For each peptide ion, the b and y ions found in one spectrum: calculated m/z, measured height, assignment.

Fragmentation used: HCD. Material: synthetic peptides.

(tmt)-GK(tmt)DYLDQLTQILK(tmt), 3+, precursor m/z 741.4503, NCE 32
365.75 10 y_4²⁺
376.28 290 y_1
380.24 380 b_3²⁺
461.77 60 b_4²⁺
489.36 519 y_2
518.32 110 b_5²⁺
575.83 999 b_6²⁺
602.44 310 y_3
639.86 539 b_7²⁺
696.40 539 b_8²⁺
730.50 230 y_4
746.92 340 b_9²⁺
759.48 40 b_3
810.95 430 b_10²⁺
831.55 420 y_5
867.50 280 b_11²⁺
922.54 20 b_4
924.04 100 b_12²⁺
944.63 90 y_6
1035.62 40 b_5
1072.69 220 y_7
1150.65 70 b_6
1187.72 40 y_8
1278.71 50 b_7
1300.80 10 y_9
1391.79 30 b_8
1463.87 60 y_10
1492.84 20 b_9

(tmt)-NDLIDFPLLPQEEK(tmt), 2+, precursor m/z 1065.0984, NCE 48
344.21 170 b_1
376.28 120 y_1
459.24 999 b_2
505.32 60 y_2
572.32 230 b_3
634.36 30 y_3
685.41 60 b_4
762.42 10 y_4
800.44 230 b_5
859.47 60 y_5
947.50 20 b_6

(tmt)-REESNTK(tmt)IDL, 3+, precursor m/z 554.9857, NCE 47
132.10 558 y_1
193.64 529 b_1²⁺
247.13 573 y_2
258.16 397 b_2²⁺
322.68 999 b_3²⁺
366.20 338 b_4²⁺
386.27 779 b_1
423.22 779 b_5²⁺
473.74 441 b_6²⁺
515.31 206 b_2
574.82 455 y_8²⁺
644.36 617 b_3
652.37 426 b_7²⁺
717.47 220 y_4
731.39 338 b_4
845.43 529 b_5
946.48 970 b_6

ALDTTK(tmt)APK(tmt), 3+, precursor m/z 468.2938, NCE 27
185.13 150 b_2
237.17 90 y_2²⁺
300.16 90 b_3
376.28 120 y_1
401.20 30 b_4
430.26 90 b_6²⁺
451.32 190 y_4²⁺
465.78 70 b_7²⁺
473.33 999 y_2
501.84 220 y_5²⁺
544.37 250 y_3
552.36 230 y_6²⁺
609.88 819 y_7²⁺
666.42 20 y_8²⁺

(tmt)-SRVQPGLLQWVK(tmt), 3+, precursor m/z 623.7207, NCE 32
331.22 42 y_3²⁺
350.72 104 b_4²⁺
376.28 541 y_1
395.24 42 y_4²⁺
427.76 83 b_6²⁺
475.34 603 y_2
484.30 291 b_7²⁺
540.84 562 b_8²⁺
585.37 62 y_8²⁺
604.87 999 b_9²⁺
661.42 645 y_3
697.91 312 b_10²⁺
700.43 62 b_4
747.44 166 b_11²⁺
789.48 291 y_4
854.50 42 b_6
902.57 83 y_5
967.59 83 b_7
1080.67 62 b_8
1169.72 21 y_8
1208.73 62 b_9

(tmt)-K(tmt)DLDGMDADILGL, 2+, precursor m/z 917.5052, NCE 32
189.12 10 y_2
302.21 10 y_3
559.82 10 b_6²⁺
617.33 150 b_7²⁺
652.85 30 b_8²⁺
702.46 20 b_2
710.36 999 b_9²⁺
766.91 310 b_10²⁺
823.45 110 b_11²⁺
851.96 50 b_12²⁺
930.57 20 b_4
1233.65 10 b_7
1419.72 30 b_9

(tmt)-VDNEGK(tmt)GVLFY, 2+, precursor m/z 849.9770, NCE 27
329.15 20 y_2
329.24 90 b_1
442.23 10 y_3
444.27 280 b_2
551.32 130 b_6²⁺
558.31 30 b_3
579.83 60 b_7²⁺
629.36 519 b_8²⁺
685.91 979 b_9²⁺
687.35 160 b_4
744.37 20 b_5
759.44 999 b_10²⁺
955.58 30 y_6
1012.60 140 y_7
1101.63 20 b_6
1141.65 30 y_8
1158.65 10 b_7
1255.69 220 y_9
1257.72 40 b_8
1370.72 130 y_10

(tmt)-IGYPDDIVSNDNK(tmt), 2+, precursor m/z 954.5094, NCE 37
343.25 579 b_1
376.28 360 y_1
400.28 999 b_2
490.32 919 y_2
563.34 689 b_3
605.35 150 y_3
660.39 10 b_4
719.39 140 y_4
775.42 220 b_5
806.42 350 y_5
890.45 509 b_6
905.49 150 y_6
1003.53 100 b_7
1018.57 130 y_7
1102.60 60 b_8
1133.60 90 y_8
1248.63 20 y_9
1303.67 20 b_10
1345.68 170 y_10
1418.70 50 b_11
1508.74 10 y_11
1532.74 10 b_12
1565.76 50 y_12

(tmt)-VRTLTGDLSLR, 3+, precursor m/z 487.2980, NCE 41
175.12 480 y_1
243.17 60 b_2²⁺
288.20 50 y_2
329.24 90 b_1
375.24 130 y_3
429.27 30 b_6²⁺
486.79 999 b_7²⁺
488.32 460 y_4
543.33 100 b_8²⁺
586.85 70 b_9²⁺
603.35 80 y_5
660.37 320 y_6
761.42 300 y_7
874.50 110 y_8
972.57 170 b_7
975.55 110 y_9

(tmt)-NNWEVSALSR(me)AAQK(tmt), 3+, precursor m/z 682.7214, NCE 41
344.21 519 b_1
376.28 699 y_1
452.28 50 y_6²⁺
458.26 659 b_2
504.33 430 y_2
508.82 70 y_7²⁺
544.34 50 y_8²⁺
575.37 619 y_3
587.86 150 y_9²⁺
637.39 330 y_10²⁺
644.34 509 b_3
646.41 789 y_4
700.88 80 b_10²⁺
701.91 210 y_11²⁺
773.38 999 b_4
794.95 160 y_12²⁺
835.94 110 b_13²⁺
851.98 170 y_13²⁺
872.45 350 b_5
903.56 70 y_6
959.48 270 b_6
1030.52 280 b_7
1087.68 70 y_8
1143.60 160 b_8
1174.71 110 y_9
1230.63 70 b_9
1273.78 110 y_10
1402.82 80 y_11